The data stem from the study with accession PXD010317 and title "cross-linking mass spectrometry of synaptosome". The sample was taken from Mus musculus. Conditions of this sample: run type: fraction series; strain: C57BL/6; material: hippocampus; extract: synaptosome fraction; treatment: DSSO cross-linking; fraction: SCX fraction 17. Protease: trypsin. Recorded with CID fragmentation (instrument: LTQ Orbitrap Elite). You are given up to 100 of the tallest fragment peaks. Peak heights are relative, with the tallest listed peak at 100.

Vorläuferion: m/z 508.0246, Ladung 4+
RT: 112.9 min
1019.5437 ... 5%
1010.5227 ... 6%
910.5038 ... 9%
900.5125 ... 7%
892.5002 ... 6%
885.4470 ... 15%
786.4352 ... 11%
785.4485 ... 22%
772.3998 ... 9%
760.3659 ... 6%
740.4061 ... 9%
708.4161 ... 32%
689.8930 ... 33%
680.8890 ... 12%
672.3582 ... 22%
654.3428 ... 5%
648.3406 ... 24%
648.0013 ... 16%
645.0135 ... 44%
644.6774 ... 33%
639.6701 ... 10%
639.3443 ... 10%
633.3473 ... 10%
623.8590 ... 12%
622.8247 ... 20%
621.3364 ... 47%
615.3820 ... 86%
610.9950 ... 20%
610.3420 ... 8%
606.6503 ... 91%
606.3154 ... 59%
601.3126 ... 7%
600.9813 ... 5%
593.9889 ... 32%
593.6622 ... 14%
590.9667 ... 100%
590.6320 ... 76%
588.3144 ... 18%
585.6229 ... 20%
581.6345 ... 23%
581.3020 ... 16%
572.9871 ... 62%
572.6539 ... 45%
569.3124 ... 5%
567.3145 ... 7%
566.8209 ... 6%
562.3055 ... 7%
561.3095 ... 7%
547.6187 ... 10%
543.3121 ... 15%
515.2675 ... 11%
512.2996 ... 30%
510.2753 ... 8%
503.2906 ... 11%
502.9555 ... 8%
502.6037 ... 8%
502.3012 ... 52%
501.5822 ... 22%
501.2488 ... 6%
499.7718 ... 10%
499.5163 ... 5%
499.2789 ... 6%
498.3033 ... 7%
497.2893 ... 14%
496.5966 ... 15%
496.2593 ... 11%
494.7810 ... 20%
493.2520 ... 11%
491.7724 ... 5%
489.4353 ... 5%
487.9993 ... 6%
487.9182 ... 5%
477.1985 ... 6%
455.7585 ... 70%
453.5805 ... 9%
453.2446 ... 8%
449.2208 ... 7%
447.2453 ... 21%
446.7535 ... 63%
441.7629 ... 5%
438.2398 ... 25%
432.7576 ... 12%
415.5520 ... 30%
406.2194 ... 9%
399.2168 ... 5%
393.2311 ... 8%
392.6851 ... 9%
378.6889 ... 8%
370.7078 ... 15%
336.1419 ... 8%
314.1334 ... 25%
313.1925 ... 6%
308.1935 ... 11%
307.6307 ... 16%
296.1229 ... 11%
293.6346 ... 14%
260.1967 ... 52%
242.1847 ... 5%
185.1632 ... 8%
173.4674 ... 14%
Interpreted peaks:
260.1967 → y2 +IK
543.3121 → y5 +GPE
672.3582 → y6 +E
785.4485 → y7 +I
1019.5437 → y9 +PH
510.2753 → y9^2+
566.8209 → y10^2+ +L
708.4161 → y13^2+ +GLL
572.6539 → y15^3+ +YH
610.9950 → y16^3+ +D
644.6774 → y17^3+ +T
314.1334 → b3 +PTD
477.1985 → b4 +Y
307.6307 → b5^2+ +H
336.1419 → b6^2+ +G
392.6851 → b7^2+ +L
449.2208 → b8^2+ +L
1010.5227 → b9 +L
622.8247 → b11^2+ +PH
415.5520 → b11^3+
453.2446 → b12^3+ +I
496.2593 → b13^3+ +E
772.3998 → b14^2+ +G
515.2675 → b14^3+
547.6187 → b15^3+ +P
885.4470 → b16^2+ +E
590.6320 → b16^3+
242.1847 → y2-18
654.3428 → y6-18
296.1229 → b3-18
453.5805 → b12^3+ isotope
496.5966 → b13^3+ isotope
572.9871 → y15^3+ isotope
590.9667 → b16^3+ isotope
645.0135 → y17^3+ isotope
Suggested sequence: PTDYHGLLLPHIEGPEIK, probability 0.99
Mods: none; Precursor error: +0.6 ppm; Share of listed intensity explained: 40%; Bonds covered: 15 of 17; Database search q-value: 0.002; Observed mass: 2028.069 Da; Residues the ladder does not order: P10-H11, I17-K18